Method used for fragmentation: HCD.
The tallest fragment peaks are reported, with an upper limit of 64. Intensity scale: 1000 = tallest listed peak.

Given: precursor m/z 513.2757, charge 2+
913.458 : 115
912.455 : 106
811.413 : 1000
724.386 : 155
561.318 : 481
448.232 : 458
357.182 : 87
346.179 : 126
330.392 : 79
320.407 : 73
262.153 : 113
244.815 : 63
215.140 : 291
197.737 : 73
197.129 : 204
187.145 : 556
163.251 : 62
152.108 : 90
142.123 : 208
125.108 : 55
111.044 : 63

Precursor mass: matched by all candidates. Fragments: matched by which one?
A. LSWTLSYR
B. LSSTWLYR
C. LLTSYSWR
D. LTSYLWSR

Answer: D
Matched b and y ions per candidate: 1 for A, 1 for B, 2 for C and 7 for D.

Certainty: confident
What each peak is:
* 187.145 = a2
* 197.129 = b2-H2O
* 215.140 = b2
* 262.153 = y2
* 448.232 = y3
* 561.318 = y4
* 724.386 = y5
* 811.413 = y6
* 912.455 = y7
* 913.458 = y7 M+1